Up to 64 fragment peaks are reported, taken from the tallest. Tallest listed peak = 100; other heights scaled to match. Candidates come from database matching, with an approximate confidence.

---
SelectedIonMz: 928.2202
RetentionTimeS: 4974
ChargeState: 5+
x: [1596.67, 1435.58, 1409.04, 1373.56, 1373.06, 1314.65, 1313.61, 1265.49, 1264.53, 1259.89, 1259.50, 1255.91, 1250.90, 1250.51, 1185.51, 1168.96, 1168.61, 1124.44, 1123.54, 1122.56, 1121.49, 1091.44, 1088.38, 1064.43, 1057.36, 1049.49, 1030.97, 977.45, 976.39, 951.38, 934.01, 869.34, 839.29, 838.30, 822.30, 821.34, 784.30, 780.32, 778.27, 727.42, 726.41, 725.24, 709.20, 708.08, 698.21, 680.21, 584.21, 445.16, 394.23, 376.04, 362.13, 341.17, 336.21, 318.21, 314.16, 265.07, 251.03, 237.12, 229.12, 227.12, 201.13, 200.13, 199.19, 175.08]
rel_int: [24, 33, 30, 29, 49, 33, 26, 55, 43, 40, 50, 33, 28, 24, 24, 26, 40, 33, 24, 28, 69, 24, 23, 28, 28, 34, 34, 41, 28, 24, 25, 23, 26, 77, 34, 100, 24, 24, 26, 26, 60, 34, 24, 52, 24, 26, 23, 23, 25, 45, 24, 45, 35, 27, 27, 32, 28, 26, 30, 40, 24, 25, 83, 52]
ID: GNDDHWIIDTDYETYAVQYSCRLLNLDGTCADSYSFVFAR, probability 0.90
Modifications: none
Chemical formula: C205H294N52O68S2
Calculated monoisotopic mass: 4636.0587 Da
Precursor error: +1.3 ppm
Explained intensity: 27%
Cleavages seen: 13 of 39
Identified fragments:
175.08: y_1
229.12: y_2-NH3
445.16: y_7(2+)
584.21: b_10(2+)
725.24: b_6
726.41: y_6
727.42: y_6 M+1
780.32: y_21(3+)
838.30: b_7
839.29: b_7 M+1
934.01: y_25(3+)
951.38: b_8
976.39: y_8
1091.44: y_9
1264.53: b_11-H2O
1265.49: y_11
1596.67: y_28(2+)

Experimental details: Digestion of the proteins employed trypsin. Tandem mass spectra were obtained by HCD. Low-resolution MS/MS; allow 0.5 m/z on fragment masses.